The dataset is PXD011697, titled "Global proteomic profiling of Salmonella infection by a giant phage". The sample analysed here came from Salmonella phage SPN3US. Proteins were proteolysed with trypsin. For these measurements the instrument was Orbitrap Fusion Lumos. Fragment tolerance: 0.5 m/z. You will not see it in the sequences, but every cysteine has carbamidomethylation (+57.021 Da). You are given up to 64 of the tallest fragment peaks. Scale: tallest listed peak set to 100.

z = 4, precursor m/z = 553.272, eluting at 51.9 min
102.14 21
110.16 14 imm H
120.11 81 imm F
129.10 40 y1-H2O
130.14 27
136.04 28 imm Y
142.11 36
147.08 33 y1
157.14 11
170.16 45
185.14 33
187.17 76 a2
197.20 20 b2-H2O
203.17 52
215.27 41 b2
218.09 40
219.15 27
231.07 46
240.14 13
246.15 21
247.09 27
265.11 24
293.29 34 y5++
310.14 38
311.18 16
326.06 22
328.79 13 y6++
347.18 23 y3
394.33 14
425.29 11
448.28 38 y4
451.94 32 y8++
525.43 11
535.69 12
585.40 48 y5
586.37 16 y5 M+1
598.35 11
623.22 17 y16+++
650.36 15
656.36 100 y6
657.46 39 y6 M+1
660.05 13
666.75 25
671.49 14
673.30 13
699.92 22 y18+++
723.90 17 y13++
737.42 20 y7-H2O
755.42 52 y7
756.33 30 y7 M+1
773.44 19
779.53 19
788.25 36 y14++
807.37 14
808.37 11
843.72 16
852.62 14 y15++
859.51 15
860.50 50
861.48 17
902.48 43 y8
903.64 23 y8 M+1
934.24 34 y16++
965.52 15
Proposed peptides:
1. ITEYEKDENGEFVAHTSLK	high
Modifications: none
Monoisotopic mass: 2209.0539 Da
Share of listed intensity explained: 55%
Backbone bonds with an ion: 13 of 18
Neutral mass: 2209.059 Da
Order not fixed by the main ion series: D7-E11, S17-L18